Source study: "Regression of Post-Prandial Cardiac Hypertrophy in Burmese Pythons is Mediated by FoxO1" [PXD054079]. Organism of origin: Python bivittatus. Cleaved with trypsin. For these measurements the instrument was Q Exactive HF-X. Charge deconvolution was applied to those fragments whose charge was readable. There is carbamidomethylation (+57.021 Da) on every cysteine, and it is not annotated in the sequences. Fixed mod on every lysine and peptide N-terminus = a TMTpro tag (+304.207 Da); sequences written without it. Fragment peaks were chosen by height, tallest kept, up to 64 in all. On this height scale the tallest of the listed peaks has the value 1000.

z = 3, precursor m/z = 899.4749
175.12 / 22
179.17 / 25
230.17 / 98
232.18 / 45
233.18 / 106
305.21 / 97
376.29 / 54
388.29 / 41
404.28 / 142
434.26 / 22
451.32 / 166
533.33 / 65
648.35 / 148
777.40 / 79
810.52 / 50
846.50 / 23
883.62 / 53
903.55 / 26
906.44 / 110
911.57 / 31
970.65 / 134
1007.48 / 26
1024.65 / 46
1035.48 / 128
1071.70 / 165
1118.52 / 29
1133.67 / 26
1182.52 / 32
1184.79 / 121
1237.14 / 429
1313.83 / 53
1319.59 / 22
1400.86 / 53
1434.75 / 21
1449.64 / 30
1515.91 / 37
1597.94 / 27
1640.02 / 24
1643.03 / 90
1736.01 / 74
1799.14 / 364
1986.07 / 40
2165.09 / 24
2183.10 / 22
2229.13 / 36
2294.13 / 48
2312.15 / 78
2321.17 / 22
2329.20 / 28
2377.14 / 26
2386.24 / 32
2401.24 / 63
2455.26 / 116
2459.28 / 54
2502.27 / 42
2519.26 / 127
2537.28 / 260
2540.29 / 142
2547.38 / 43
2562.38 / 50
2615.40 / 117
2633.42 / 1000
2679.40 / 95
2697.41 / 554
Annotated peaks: 451.32 = y1, 883.62 = y2, 970.65 = y3, 1071.70 = y4, 1184.79 = y5, 1313.83 = y6, 1400.86 = y7, 404.28 = b1, 533.33 = b2, 648.35 = b3, 777.40 = b4, 906.44 = b5, 1035.48 = b6, 1182.52 = b7, 1597.94 = y9-CH4SO, 2229.13 = y14-CH4SO, 1118.52 = b7-CH4SO, 1319.59 = b9-CH4SO, 376.29 = a1, 1007.48 = a6, 305.21 = whole tag
Plausible peptides:
1. VEDEEEM[+15.9949]NSELTSKK - near certain
Mass error: -0.6 ppm
Protein match: Myosin heavy chain, cardiac muscle isoform isoform X3 (LOC103050634, A0A9F2QWV4)
Position in protein: 1016-1030
Organism: Python bivittatus
Measured neutral mass: 2695.403 Da